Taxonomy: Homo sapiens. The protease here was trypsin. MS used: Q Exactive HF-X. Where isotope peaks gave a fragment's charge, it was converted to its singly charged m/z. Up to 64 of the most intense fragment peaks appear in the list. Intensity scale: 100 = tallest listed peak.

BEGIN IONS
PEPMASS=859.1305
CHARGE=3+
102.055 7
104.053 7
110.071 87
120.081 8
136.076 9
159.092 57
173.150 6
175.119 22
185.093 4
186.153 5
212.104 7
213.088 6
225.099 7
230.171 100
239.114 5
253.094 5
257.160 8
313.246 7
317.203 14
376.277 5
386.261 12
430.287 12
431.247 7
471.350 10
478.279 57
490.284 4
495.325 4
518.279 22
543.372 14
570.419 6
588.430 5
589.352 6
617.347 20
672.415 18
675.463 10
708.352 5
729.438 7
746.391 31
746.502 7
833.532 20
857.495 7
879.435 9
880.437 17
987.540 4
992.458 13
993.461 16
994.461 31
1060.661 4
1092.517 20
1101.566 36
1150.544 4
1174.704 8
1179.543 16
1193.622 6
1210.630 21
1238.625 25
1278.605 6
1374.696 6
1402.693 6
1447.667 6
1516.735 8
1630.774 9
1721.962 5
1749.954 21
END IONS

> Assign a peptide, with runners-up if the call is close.
[+229.1629]-SLLEGQEDHYNNLSASK[+229.1629]VL 99%

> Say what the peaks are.
588.430 (y3); 675.463 (y4); 746.502 (y5); 833.532 (y6); 1060.661 (y8); 1174.704 (y9); 317.203 (b1); 430.287 (b2); 543.372 (b3); 672.415 (b4); 729.438 (b5); 857.495 (b6); 1101.566 (b8); 1238.625 (b9); 570.419 (y3-18); 1210.630 (a9); 102.055 (Imm-E); 110.071 (Imm-H); 136.076 (Imm-Y); 230.171 (intact tag)

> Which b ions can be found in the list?
b1, b2, b3, b4, b5, b6, b8 and b9.